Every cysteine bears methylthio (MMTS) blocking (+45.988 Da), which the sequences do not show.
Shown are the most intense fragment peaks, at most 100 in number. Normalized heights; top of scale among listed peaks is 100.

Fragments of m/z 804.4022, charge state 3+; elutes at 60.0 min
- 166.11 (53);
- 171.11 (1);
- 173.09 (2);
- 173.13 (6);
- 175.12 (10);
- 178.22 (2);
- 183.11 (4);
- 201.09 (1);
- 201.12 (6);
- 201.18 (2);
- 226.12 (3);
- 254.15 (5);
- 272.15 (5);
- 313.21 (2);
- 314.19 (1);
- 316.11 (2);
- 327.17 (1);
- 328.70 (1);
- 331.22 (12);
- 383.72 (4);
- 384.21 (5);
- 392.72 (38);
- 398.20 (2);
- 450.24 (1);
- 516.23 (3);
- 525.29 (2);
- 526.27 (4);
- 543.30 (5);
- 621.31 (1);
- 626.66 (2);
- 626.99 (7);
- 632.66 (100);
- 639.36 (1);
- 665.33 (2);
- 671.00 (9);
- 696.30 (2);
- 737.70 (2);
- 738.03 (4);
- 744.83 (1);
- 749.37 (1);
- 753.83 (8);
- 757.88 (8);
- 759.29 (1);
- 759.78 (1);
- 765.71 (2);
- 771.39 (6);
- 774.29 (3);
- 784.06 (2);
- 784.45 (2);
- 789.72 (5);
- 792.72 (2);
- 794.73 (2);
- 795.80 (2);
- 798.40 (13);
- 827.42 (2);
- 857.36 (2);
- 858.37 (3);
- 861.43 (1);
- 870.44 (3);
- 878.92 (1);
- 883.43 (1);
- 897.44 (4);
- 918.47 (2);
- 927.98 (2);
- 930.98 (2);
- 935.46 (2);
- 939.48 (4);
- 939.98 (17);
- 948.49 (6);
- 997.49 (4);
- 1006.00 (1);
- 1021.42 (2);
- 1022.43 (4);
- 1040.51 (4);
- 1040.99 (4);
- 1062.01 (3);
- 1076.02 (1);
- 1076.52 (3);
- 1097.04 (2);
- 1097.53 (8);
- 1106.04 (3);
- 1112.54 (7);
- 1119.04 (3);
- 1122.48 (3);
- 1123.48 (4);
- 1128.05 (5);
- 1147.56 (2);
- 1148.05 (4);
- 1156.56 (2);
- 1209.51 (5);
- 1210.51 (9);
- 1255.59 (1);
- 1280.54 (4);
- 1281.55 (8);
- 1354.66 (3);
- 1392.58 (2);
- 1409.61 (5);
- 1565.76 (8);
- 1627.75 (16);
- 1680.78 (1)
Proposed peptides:
- VTAEDPQRPSSSVGTDQLPDRR, 0.99
Modifications: none
Theoretical neutral mass: 2410.1837 Da
Error: +0.5 ppm
Source protein: Probable helicase senataxin (Setx, A2AKX3)
Position in protein: 1159-1180
Species: Mus musculus
Observed mass: 2410.185 Da
Labelled peaks: y(1) = 175.12, y(2) = 331.22, y(2)++ = 166.11, y(4) = 543.30, y(4)++ = 272.15, y(5)++ = 328.70, y(6) = 784.45, y(6)++ = 392.72, y(7)++ = 450.24, y(14)++ = 757.88, y(17)++ = 948.49, y(18)++ = 1006.00, y(20)++ = 1106.04, y(20)+++ = 737.70, y(21)++ = 1156.56, b(2) = 201.12, b(5) = 516.23, b(8) = 897.44, b(12) = 1255.59, b(13) = 1354.66, b(16) = 1627.75, b(20)++ = 1040.99, b(21)++ = 1119.04, y(2)-H2O = 313.21, y(2)-NH3 = 314.19, y(4)-H2O = 525.29, y(4)-NH3 = 526.27, y(5)-NH3 = 639.36, y(6)-H2O++ = 383.72, y(6)-NH3++ = 384.21, y(9)-NH3 = 1040.51, y(14)-NH3++ = 749.37, y(15)-NH3++ = 827.42, y(17)-H2O++ = 939.48, y(17)-NH3++ = 939.98, y(18)-NH3++ = 997.49, y(19)-NH3++ = 1062.01, y(20)-H2O++ = 1097.04, y(20)-NH3++ = 1097.53, y(21)-H2O++ = 1147.56, y(21)-NH3++ = 1148.05, b(2)-H2O = 183.11, b(3)-H2O = 254.15, a(2) = 173.13, precursor-H2O+++ = 798.40, internal TA = 173.09, internal AE = 201.09, internal PQ = 226.12, internal AED = 316.11, y(20)+++ isotope = 738.03

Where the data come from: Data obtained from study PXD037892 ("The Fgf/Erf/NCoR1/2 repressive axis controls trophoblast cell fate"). Taxonomy: Mus musculus. Sample conditions: strain: TSGFP trophoblast stem cell line; material: trophoblast stem cells; genotype: Tbl1x-3xFlag overexpression; treatment: PD0325901; dose: 3 µM; extract: anti-FLAG co-immunoprecipitation of nuclear extract, on-bead digest; method: Orbitrap Fusion Lumos. Cleavage enzyme: trypsin. Precursors were fragmented using HCD.